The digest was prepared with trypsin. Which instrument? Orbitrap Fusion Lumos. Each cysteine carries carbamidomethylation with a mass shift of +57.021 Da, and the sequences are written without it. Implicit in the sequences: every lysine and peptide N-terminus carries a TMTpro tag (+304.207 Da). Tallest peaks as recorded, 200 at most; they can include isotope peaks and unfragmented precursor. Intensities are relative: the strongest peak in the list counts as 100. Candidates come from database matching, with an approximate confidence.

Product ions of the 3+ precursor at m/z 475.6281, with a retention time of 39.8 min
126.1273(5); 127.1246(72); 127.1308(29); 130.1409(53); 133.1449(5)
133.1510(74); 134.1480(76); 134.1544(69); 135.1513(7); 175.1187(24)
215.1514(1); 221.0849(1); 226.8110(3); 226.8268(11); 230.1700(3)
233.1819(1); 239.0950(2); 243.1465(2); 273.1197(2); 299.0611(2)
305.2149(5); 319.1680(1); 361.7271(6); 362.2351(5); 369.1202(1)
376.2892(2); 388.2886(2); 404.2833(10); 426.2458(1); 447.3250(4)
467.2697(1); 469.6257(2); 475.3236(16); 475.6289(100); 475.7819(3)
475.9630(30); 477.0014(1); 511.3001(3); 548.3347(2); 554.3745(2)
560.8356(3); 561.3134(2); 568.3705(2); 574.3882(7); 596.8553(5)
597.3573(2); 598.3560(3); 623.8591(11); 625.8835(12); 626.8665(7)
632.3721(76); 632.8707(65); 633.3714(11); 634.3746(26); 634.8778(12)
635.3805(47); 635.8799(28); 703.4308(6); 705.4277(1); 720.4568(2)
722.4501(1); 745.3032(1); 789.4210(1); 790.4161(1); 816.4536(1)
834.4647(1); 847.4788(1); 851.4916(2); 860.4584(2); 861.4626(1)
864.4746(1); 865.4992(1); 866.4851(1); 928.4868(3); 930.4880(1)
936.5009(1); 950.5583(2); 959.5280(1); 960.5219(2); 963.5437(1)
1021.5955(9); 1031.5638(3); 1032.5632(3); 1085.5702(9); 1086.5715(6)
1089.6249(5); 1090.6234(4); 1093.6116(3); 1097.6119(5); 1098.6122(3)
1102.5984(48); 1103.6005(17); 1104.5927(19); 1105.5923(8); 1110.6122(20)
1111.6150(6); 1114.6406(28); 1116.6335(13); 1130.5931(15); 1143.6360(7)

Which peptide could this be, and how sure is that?
1. VAVEKDR (confidence 0.99)

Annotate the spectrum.
y1 175.1187
y3 722.4501
y3^2+ 361.7271
y4 851.4916
y4^2+ 426.2458
y5 950.5583
y6 1021.5955
y6^2+ 511.3001
b1 404.2833
b3 574.3882
b4 703.4308
b5^2+ 568.3705
b6^2+ 625.8835
y2-NH3 273.1197
y3-NH3 705.4277
y4-NH3 834.4647
y5-NH3^2+ 467.2697
a1 376.2892
a2 447.3250
precursor-H2O^3+ 469.6257
precursor^3+ 475.6289
intact tag 305.2149
reporter 126.1273
reporter 127.1246
reporter 127.1308
reporter 130.1409
reporter 133.1449
reporter 133.1510
reporter 134.1480
reporter 134.1544
reporter 135.1513
precursor^3+ iso1 475.9630